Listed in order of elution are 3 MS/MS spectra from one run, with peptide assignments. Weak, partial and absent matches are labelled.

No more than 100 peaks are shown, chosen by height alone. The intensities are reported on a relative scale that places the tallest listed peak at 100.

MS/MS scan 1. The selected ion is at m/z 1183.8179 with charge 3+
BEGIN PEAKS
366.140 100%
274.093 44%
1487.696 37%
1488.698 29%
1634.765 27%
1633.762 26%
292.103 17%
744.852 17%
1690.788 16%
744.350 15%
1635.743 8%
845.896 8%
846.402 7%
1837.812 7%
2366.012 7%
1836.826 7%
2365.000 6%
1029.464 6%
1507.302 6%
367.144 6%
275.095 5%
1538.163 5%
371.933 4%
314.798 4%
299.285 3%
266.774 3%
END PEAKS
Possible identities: none found

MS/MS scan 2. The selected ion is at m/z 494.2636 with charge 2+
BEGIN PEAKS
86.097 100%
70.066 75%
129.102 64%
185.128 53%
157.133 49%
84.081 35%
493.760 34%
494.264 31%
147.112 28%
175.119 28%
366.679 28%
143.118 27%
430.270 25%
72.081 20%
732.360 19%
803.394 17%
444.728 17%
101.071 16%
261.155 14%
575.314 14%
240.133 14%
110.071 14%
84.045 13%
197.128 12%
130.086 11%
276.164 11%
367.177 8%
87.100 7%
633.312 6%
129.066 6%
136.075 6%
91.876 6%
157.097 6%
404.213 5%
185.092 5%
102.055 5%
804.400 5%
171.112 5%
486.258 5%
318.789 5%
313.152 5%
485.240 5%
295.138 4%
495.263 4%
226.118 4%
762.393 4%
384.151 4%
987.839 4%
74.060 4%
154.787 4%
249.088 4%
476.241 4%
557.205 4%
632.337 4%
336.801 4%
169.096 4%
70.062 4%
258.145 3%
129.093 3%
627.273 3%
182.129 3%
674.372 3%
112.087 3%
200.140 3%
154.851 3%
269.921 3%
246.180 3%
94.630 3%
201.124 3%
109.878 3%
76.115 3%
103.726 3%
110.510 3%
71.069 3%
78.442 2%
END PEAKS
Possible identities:
- LAGNEQVTR, 0.45
- RQAEIENK, 0.05
- something else, 0.50
Fragment annotation (top candidate): 175.119 = y1; 276.164 = y2; 632.337 = y5; 803.394 = y7; 185.128 = b2; 485.240 = b5; 486.258 = y4-17; 157.133 = a2; 494.264 = precursor^2; 72.081 = Imm-V; 74.060 = Imm-T; 84.045 = Imm-E-18; 86.097 = Imm-L/I; 101.071 = Imm-Q; 102.055 = Imm-E; 112.087 = Imm-R-17; 87.100 = Imm-L/I 13C; 804.400 = y7 13C

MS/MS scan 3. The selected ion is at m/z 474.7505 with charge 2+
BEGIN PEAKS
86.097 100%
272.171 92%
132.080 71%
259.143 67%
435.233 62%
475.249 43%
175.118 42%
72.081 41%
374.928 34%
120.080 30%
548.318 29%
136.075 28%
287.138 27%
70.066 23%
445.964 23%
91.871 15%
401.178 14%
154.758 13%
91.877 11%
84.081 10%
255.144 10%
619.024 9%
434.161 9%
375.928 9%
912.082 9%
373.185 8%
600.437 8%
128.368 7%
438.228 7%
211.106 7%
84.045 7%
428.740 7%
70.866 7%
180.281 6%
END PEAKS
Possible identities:
- NGTQLM[Oxidation]IR, 0.35
- something else, 0.65
Fragment annotation: 175.118 = y1; 435.233 = y3; 548.318 = y4; 401.178 = b4; 373.185 = a4; 287.138 = int. GTQ; 84.045 = Imm-Q-17; 86.097 = Imm-L/I

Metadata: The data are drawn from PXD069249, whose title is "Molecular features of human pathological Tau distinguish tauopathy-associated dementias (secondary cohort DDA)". The sample was sourced from Homo sapiens. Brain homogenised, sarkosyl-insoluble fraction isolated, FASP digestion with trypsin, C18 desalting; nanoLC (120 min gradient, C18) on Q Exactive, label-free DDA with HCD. The sample: material: brain tissue, Brodmann area 39; extract: sarkosyl-insoluble fraction; clinical group: progressive supranuclear palsy. Proteolysis: trypsin. For these measurements the instrument was Q Exactive HF and fragmentation was done by HCD.